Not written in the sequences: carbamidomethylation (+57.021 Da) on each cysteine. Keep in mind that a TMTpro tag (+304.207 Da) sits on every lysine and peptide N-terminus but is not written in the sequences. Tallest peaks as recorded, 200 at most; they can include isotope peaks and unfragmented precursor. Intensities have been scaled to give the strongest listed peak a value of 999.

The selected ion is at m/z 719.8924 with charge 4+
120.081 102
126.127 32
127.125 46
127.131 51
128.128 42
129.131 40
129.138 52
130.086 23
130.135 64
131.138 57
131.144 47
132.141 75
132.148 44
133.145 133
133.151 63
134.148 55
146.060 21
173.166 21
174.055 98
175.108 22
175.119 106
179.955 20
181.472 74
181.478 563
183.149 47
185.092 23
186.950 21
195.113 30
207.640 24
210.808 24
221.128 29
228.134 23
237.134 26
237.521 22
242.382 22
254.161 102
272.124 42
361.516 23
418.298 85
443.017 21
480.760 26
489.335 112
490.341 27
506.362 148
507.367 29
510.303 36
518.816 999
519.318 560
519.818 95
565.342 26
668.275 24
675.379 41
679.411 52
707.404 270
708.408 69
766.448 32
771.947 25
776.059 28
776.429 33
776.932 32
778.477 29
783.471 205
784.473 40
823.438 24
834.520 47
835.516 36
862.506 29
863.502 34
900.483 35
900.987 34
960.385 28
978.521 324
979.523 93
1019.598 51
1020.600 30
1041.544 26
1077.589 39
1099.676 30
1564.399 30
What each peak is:
ion	m/z
imm. F	120.08
reporter ion	126.13
reporter ion	127.13
reporter ion	127.13
reporter ion	128.13
reporter ion	129.13
reporter ion	129.14
reporter ion	130.14
reporter ion	131.14
reporter ion	131.14
reporter ion	132.14
reporter ion	132.15
reporter ion	133.15
reporter ion	133.15
reporter ion	134.15
y1	175.12
int. SP	185.09
y4-NH3^2+	228.13
int. PR	254.16
int. VGD	272.12
b1	418.30
b2	489.34
b2 isotope	490.34
y9-NH3^2+	510.30
y9^2+	518.82
y9^2+ isotope	519.32
y9^2+ 2nd isotope	519.82
int. PRPLT	565.34
y12^2+	675.38
a3	679.41
b3	707.40
b3 isotope	708.41
y7-NH3	766.45
y14^2+	776.43
y14^2+ isotope	776.93
y7	783.47
y7 isotope	784.47
b5	863.50
y16^2+	900.48
y16^2+ isotope	900.99
b6	978.52
b6 isotope	979.52
y9-NH3	1019.60
y9-NH3 isotope	1020.60
b7	1077.59
Suggested sequence: LAW(+31.99)VGDVFTTTPTDPRPLTSPLR (confidence 90%)
Mods: dioxidation on W3
Formula: C124[13C]7H207N31[15N]2O39
Calculated mass: 2875.5404 Da
Error: +0.0 ppm
Backbone bonds with an ion: 11 of 22
Protein: Protein PRRC2A (Prrc2a, Q7TSC1)
Position in protein: 789-811
Neutral mass: 2875.540 Da

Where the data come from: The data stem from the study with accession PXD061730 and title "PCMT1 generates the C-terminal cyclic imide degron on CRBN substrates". The study covers Homo sapiens and Mus musculus. Sample details: run type: fraction series; material: hippocampus; tmt channels: wild type and Crbn knockout mice (4 each); fraction: 10. Protease: trypsin. Spectra from Orbitrap Eclipse, fragmentation method HCD.